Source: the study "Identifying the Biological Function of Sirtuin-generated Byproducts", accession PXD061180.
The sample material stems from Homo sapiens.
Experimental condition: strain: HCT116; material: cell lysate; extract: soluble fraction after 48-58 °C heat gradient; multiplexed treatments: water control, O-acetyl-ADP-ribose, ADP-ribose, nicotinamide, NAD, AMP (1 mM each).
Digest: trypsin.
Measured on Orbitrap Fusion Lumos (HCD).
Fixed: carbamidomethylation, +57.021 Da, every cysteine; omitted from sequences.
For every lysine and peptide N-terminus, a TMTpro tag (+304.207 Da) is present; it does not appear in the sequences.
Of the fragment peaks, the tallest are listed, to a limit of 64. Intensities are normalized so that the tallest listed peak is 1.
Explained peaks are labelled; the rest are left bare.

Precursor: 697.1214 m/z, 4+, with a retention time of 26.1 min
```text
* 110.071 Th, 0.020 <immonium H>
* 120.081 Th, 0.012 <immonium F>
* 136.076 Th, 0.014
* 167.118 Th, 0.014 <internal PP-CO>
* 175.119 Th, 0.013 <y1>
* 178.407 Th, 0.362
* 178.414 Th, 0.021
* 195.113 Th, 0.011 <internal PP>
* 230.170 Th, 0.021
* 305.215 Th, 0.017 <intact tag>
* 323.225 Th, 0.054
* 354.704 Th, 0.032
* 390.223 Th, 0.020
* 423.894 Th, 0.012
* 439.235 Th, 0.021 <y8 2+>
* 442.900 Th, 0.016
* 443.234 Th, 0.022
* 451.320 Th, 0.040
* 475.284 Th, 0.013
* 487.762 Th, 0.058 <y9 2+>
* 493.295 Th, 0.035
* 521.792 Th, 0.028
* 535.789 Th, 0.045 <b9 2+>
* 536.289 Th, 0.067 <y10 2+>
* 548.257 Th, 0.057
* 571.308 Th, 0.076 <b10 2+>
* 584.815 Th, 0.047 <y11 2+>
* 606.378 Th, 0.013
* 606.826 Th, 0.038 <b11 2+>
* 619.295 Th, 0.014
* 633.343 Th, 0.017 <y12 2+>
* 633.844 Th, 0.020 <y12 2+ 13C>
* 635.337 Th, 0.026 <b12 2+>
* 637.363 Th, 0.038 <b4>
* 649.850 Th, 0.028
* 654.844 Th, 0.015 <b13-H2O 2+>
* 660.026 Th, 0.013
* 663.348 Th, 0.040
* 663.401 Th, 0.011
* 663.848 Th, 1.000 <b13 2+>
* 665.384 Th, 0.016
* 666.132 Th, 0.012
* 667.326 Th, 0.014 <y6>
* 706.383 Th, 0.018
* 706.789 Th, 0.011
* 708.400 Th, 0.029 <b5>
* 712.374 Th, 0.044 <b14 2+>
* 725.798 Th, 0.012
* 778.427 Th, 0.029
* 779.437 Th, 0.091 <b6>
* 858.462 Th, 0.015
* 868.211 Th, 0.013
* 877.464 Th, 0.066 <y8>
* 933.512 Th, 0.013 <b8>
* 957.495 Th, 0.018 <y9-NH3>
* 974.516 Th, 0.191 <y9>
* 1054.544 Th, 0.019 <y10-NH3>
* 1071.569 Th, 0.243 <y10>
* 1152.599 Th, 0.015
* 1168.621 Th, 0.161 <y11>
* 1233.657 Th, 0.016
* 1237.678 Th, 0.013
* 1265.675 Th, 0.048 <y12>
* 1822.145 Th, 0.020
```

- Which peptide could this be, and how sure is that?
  {"AGGFAAPGHAAGGPPPPPPPLGPHSNR": 0.99}

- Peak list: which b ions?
  b4, b5, b6, b8, b9, b10, b11, b12, b13 and b14.